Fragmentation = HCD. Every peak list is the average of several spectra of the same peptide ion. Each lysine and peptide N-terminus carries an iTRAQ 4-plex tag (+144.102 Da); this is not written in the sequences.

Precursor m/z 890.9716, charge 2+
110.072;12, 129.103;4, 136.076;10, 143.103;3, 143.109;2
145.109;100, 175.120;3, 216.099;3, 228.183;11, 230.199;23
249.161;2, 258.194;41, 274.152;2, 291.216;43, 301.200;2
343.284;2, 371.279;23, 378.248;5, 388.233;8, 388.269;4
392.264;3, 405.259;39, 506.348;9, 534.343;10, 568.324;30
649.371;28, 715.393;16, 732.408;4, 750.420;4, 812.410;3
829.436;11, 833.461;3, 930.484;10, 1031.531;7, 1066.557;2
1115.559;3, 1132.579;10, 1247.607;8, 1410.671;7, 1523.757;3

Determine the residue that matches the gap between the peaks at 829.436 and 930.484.
The residue matching the gap of 101.048 is threonine (T), residue mass 101.048.

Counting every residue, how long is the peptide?
Residue count: 12.

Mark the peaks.
136.076 is immonium Y, 145.109 is whole tag, 216.099 is int TN, 230.199 is a1, 258.194 is b1, 291.216 is y1, 343.284 is a2, 371.279 is b2, 388.233 is y2-NH3, 405.259 is y2, 506.348 is a3, 534.343 is b3, 568.324 is y3, 649.371 is b4, 715.393 is y4, 732.408 is b5-H2O, 750.420 is b5, 812.410 is y5-NH3, 829.436 is y5, 833.461 is b6-H2O, 930.484 is y6, 1031.531 is y7, 1066.557 is b8, 1115.559 is y8-NH3, 1132.579 is y8, 1247.607 is y9, 1410.671 is y10, 1523.757 is y11

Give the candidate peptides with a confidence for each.
ILYDTTTNFYNK
Conf.: 99%